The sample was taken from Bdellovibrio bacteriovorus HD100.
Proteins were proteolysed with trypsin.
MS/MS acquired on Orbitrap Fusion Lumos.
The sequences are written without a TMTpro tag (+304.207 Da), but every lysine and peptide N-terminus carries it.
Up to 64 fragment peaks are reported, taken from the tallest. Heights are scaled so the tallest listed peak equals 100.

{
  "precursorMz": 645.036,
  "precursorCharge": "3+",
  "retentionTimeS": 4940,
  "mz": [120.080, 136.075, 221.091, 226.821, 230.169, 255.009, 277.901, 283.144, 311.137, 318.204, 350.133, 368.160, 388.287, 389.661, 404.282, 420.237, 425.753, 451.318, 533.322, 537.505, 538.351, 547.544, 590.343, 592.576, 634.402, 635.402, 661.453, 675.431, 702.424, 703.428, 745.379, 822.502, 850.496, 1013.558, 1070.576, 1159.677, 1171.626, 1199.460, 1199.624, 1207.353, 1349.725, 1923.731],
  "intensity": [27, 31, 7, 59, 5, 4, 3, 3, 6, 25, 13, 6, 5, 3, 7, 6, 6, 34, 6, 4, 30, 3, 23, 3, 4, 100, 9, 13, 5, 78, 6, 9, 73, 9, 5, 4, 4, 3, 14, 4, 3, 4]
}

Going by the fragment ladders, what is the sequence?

With a charge of 3+, the precursor at m/z 645.036 amounts to 1932.086 Da as a neutral molecule.

We read the y series from the C-terminus, starting from water plus a proton (19.018):
y1 451.318: +432.300 = K(+304.21)
y2 538.351: +87.033 = S
y3 635.402: +97.051 = P
Difference between MH+ and the last y ion: 1297.69 = residues not identified by this step

The b ions, taken from the N-terminus, build up from a proton (1.007):
b1 420.237: +419.230 = D with the terminal +304.21
b2 533.322: +113.085 = L/I
b3 590.343: +57.021 = G
b4 703.428: +113.085 = L/I
b5 850.496: +147.068 = F
b6 1013.558: +163.062 = Y
b7 1070.576: +57.018 = G
b8 1199.624: +129.048 = E

Given the precursor mass, the b ion at 1199.624 and the y ion at 635.402 break bonds that are 99.07 apart: V

This spectrum was matched to DLGLFYGEVPSK, which has a computed mass of 1932.085 Da. Telling L from I takes more than these masses.

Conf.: very high
Matched peaks:
451.318	y1
538.351	y2
635.402	y3
318.204	y3^2+
420.237	b1
533.322	b2
590.343	b3
703.428	b4
850.496	b5
1013.558	b6
1070.576	b7
1199.624	b8
675.431	a4
822.502	a5
1171.626	a8
221.091	int YG
283.144	int FY-28
311.137	int FY
350.133	int YGE
368.160	int FYG
120.080	immonium F
136.075	immonium Y